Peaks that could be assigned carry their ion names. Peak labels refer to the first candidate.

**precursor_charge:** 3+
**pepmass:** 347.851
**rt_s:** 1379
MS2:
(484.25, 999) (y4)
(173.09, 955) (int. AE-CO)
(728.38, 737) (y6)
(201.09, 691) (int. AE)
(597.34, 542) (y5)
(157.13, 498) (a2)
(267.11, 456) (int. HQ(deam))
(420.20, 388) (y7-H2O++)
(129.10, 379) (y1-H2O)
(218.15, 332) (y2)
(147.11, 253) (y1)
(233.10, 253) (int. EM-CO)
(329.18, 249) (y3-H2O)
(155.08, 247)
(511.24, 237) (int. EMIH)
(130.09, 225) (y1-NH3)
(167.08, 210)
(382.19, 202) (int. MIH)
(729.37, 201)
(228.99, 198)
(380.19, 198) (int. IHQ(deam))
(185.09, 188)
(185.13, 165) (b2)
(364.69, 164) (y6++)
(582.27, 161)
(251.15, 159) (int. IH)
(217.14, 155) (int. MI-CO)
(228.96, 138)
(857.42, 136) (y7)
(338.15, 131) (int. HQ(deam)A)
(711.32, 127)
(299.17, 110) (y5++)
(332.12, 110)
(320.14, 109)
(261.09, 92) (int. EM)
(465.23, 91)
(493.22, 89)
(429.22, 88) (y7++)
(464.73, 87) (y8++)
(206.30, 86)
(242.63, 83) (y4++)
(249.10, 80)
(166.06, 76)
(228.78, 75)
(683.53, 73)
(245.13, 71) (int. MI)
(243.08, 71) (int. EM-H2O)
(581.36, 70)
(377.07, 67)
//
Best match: LAEMIHQ(deam)AK
How sure: almost certain
Elemental formula: C45H76N12O14S; Monoisotopic mass: 1040.5325 Da; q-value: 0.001; Residues whose order the peaks leave open: H6-Q7

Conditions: Experimental condition: organism: Metallosphaera javensis; material: whole cells; treatment: none (host monoculture). Enzyme: trypsin. These are HCD spectra acquired on Orbitrap Exploris 480.